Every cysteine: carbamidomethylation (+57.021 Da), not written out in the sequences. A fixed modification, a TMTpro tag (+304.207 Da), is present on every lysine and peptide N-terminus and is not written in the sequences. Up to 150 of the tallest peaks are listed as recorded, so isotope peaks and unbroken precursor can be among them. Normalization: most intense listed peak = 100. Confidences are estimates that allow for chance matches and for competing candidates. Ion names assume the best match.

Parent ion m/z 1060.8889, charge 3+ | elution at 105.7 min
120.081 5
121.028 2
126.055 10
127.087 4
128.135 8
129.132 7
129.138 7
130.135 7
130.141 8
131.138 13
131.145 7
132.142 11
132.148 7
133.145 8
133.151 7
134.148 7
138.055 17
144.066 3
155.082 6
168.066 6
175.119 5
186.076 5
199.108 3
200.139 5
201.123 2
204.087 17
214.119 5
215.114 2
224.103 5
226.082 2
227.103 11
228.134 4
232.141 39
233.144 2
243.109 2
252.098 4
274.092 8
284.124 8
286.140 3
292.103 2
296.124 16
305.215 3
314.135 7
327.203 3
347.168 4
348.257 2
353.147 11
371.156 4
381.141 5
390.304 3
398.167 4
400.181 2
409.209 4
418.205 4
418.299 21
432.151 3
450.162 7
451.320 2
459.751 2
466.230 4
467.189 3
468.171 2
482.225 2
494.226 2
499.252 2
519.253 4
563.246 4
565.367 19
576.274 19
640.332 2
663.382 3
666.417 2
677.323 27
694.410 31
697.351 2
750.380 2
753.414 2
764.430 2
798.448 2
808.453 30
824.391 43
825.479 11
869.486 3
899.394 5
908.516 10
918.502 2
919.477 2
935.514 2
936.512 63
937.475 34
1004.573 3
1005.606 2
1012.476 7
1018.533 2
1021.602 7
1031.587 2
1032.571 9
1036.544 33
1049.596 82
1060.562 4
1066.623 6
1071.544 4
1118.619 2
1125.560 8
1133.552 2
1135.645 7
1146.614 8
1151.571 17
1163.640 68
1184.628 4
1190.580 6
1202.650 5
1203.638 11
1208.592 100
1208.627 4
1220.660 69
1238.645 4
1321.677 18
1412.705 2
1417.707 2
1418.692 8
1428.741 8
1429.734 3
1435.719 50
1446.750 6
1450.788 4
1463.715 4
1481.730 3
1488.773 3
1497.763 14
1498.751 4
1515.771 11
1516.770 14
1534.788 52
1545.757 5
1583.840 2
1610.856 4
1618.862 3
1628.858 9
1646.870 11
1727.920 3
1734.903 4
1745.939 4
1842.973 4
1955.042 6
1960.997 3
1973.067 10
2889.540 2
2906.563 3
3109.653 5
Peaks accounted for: 175.119: y1, 232.141: y2, 347.168: y3, 418.205: y4, 519.253: y5, 576.274: y6, 677.323: y7, 824.391: y8, 937.475: y9, 1036.544: y10, 1151.571: y11, 1208.592: y12, 1321.677: y13, 1435.719: y14, 1534.788: y15, 1734.903: y17, 1960.997: y19, 418.299: b1, 565.367: b2, 694.410: b3, 808.453: b4, 936.512: b5, 1049.596: b6, 1163.640: b7, 1220.660: b8, 1446.750: b10, 1646.870: b12, 1745.939: b13, 1973.067: b15, 215.114: y2-NH3, 1018.533: y10-H2O, 1133.552: y11-H2O, 1190.580: y12-H2O, 1417.707: y14-H2O, 1418.692: y14-NH3, 918.502: b5-H2O, 919.477: b5-NH3, 1031.587: b6-H2O, 1032.571: b6-NH3, 1146.614: b7-NH3, 1202.650: b8-H2O, 1203.638: b8-NH3, 1428.741: b10-H2O, 1515.771: b11-H2O, 1516.770: b11-NH3, 1628.858: b12-H2O, 1727.920: b13-H2O, 1842.973: b14-NH3, 1955.042: b15-H2O, 390.304: a1, 666.417: a3, 908.516: a5, 1021.602: a6, 1135.645: a7, 127.087: internal-GP-CO, 155.082: internal-GP, 199.108: internal-PE-CO, 200.139: internal-LN-CO, 201.123: internal-SI, 214.119: internal-VN, 227.103: internal-PE, 228.134: internal-LN, 243.109: internal-NQ, 284.124: internal-GPE, 286.140: internal-IGD, 296.124: internal-PES-H2O, 314.135: internal-PES, 327.203: internal-IVN, 371.156: internal-GPES, 398.167: internal-NGPE, 400.181: internal-NIGD, 640.332: internal-PESIVN, 120.081: imm(F), 305.215: intact tag, 128.135: reporter ion, 129.132: reporter ion, 129.138: reporter ion, 130.135: reporter ion, 130.141: reporter ion, 131.138: reporter ion, 131.145: reporter ion, 132.142: reporter ion, 132.148: reporter ion, 133.145: reporter ion, 133.151: reporter ion, 134.148: reporter ion, 233.144: y2+i, 1429.734: b10-H2O+i
Interpretation: LFENQLNGPESIVNIGDVLFTGTADGR 0.99
Modifications: only the fixed ones; Theoretical neutral mass: 3179.6423 Da; Precursor error: +0.8 ppm; Share of listed intensity explained: 81%; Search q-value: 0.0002; Neutral mass: 3179.645 Da

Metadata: The sample is from Rattus norvegicus. Conditions of this sample: material: hippocampus; time: aged (70 weeks old at start); tmt mix: ethanol gavage and water gavage rats; fraction: 7. The proteins were cleaved with trypsin. Instrument of acquisition: Q Exactive HF.